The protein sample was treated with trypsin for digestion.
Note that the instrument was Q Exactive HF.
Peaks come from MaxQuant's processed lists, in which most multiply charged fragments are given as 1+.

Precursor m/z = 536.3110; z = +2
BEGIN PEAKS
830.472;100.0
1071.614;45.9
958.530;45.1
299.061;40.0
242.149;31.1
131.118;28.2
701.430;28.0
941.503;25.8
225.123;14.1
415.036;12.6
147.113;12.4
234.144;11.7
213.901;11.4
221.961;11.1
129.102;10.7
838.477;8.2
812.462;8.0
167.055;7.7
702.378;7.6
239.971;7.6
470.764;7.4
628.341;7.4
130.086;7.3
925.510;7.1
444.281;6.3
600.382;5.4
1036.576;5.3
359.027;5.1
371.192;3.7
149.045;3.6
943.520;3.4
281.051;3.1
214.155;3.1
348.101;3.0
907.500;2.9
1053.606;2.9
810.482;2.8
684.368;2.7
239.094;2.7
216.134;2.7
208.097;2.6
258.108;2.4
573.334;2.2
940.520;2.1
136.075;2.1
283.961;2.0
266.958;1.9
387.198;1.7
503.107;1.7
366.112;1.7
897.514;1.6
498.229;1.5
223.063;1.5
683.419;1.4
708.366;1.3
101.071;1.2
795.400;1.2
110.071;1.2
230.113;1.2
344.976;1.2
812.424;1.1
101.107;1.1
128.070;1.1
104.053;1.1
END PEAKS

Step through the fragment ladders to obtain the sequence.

Precursor (2+) at m/z 536.3110: neutral mass 1070.607 Da.

Start at 19.018 (water plus a proton) and follow the y series from the C-terminus:
y1 147.113: +128.095 = K
y2 234.144: +87.031 = S
y4 444.281: +210.137 = possibly L/I + P (order not shown)
y5 600.382: +156.101 = R
y6 701.430: +101.048 = T
y7 830.472: +129.042 = E
y8 958.530: +128.058 = Q
Step from the last y ion to MH+: 113.08 = L/I

b ladder (N-terminus first), start = proton (1.007):
b2 242.149: +241.142 = possibly L/I + Q (order not shown)
b3 371.192: +129.043 = E
b5 628.341: +257.149 = possibly E + K, or R + T (order not shown)
b7 838.477: +210.136 = possibly L/I + P (order not shown)
b8 925.510: +87.033 = S
Delta mass, final b ion to full peptide (MH+ minus water): 128.09 = K

Putting the steps together: LQETR[210.136 Da]SK. This is not a full sequence. Leu and Ile weigh the same, so both are written L.

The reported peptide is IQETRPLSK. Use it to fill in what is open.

- PL: calculated 210.137, observed 210.136
Whole peptide: calculated 1070.608 Da, measured 1070.607.

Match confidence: 99%
Matched peaks:
y7	830.472
precursor	1071.614
y8	958.530
b2	242.149
y6	701.430
y8-NH3	941.503
b2-NH3	225.123
y1	147.113
y2	234.144
y1-H2O	129.102
b7	838.477
y7-H2O	812.462
y8-H2O^2+	470.764
b5	628.341
y1-NH3	130.086
b8	925.510
y4	444.281
y5	600.382
b3	371.192
a2	214.155
b8-H2O	907.500
a7	810.482
y2-H2O	216.134
internal-QE	258.108
y8-H2O	940.520
internal-ETR	387.198
a8	897.514
y6-H2O	683.419
b6-NH3	708.366
immonium Q	101.071
internal-QE-CO	230.113
immonium K	101.107